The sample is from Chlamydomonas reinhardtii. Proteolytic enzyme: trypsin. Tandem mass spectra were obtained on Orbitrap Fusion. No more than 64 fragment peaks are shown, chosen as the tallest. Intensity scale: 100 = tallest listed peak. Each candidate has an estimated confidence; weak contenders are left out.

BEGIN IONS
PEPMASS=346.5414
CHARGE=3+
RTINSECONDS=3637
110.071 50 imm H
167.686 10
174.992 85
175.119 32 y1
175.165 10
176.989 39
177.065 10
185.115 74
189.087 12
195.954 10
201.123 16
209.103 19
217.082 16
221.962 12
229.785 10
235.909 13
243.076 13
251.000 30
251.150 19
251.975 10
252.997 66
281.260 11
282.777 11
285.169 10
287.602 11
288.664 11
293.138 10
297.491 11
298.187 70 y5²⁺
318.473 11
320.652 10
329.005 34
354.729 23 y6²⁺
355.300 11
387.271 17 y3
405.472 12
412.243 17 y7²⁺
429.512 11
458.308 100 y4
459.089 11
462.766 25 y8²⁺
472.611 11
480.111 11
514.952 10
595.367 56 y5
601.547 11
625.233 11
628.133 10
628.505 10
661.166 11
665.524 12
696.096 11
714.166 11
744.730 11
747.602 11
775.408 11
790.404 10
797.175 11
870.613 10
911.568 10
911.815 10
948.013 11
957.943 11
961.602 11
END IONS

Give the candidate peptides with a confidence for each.
ITDLHALVR, 99%

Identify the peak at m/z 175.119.
It is y1 at m/z 175.119: the last residue (R), charge 1+.

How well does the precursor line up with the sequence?
theoretical_mz=346.5416; error=-0.5 ppm.